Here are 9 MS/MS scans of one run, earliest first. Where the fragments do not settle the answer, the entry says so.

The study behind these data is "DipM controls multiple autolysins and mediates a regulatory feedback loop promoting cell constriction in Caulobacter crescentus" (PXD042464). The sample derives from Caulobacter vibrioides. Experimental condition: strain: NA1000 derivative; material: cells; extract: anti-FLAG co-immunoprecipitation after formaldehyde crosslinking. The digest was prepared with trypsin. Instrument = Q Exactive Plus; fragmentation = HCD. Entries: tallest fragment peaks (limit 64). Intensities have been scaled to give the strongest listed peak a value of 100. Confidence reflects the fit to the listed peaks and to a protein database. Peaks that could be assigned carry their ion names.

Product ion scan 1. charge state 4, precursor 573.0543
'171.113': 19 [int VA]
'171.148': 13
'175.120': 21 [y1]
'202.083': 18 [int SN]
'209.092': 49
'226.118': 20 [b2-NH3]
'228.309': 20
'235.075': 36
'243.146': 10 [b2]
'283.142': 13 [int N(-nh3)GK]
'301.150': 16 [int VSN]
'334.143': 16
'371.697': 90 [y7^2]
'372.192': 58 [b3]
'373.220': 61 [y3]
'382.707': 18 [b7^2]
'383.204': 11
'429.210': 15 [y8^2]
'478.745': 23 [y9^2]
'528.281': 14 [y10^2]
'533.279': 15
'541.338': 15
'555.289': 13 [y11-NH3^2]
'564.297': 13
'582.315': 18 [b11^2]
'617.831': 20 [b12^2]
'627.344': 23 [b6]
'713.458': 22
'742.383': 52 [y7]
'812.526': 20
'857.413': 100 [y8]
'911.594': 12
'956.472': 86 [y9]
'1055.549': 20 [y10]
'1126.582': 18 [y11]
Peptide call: NKEAALHVSNVAVVDSN(-nh3)GKPTR
Certainty: 70%

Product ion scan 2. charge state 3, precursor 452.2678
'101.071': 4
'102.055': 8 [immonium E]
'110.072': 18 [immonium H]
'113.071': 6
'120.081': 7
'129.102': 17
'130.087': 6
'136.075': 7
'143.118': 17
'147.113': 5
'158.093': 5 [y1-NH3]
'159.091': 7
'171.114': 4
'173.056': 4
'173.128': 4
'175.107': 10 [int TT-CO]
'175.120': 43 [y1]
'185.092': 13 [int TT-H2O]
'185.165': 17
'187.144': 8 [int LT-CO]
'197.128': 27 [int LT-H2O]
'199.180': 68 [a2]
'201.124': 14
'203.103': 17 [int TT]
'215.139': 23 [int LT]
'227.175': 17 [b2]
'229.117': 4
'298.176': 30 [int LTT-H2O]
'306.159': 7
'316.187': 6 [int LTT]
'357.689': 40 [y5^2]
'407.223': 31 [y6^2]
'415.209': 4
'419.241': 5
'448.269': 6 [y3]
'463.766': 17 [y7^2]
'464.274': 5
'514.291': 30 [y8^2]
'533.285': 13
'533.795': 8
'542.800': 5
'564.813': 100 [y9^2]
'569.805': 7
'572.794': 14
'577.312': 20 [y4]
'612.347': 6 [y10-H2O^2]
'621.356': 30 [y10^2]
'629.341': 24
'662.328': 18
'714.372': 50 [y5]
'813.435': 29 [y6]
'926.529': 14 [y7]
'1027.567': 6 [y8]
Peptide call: ILTTLVHEMK(me)R
Certainty: 85%

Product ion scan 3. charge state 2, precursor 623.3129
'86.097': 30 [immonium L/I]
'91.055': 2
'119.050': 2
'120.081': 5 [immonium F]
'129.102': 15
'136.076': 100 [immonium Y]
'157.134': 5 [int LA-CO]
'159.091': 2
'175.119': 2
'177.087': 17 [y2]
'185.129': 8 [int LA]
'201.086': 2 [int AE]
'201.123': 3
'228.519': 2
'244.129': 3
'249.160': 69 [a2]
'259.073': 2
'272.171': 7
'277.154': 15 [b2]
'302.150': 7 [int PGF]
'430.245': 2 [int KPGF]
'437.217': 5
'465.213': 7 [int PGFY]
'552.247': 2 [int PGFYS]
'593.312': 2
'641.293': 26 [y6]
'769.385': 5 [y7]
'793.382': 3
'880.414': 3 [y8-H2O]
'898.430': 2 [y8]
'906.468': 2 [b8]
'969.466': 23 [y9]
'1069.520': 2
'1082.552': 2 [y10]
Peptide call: YLAEKPGFYSA
Certainty: 99%

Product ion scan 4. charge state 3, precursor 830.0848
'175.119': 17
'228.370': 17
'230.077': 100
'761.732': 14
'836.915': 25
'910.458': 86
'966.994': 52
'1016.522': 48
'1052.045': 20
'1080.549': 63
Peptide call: unknown

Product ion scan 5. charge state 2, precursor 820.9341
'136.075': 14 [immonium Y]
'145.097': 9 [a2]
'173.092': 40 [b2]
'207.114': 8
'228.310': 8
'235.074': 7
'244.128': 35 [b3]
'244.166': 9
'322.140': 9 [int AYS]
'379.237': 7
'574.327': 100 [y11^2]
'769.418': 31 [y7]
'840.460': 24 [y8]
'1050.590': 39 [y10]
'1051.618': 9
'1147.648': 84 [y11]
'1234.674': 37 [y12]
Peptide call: TAAYSPPIAPTGPIRE
Certainty: 90%

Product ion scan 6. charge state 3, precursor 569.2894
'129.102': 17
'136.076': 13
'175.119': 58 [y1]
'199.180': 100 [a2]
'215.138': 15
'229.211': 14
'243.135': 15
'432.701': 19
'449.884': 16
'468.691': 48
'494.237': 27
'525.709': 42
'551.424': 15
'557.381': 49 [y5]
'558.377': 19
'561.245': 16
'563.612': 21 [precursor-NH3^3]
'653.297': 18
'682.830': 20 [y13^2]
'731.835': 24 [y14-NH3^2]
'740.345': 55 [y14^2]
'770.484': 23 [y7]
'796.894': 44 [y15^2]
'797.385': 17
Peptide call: LLDQGQAGDNVGVLLR with a calcium ion in place of two protons (+37.947 Da); the site is not settled
Certainty: 40%

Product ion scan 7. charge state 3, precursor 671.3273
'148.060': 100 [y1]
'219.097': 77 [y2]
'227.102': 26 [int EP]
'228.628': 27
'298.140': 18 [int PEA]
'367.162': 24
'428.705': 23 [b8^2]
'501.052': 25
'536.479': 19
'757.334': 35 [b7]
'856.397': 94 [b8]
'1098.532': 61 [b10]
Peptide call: GERDPMAVIEPEASPLTAE
Certainty: 90%

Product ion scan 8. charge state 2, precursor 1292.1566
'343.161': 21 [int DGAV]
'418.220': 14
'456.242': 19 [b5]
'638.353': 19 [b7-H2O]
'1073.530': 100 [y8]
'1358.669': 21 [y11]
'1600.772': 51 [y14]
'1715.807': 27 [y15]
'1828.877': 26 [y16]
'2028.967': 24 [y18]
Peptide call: VLDGAVTVLDGNAGVEPQTE(cam)TVWR
Certainty: 30%

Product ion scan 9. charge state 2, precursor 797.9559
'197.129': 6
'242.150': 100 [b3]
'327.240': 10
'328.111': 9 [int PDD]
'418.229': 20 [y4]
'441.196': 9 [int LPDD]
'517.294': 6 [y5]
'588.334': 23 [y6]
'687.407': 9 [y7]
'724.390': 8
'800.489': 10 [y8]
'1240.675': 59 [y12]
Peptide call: AGLLPDDILVAVN(deam)GVK
Certainty: 85%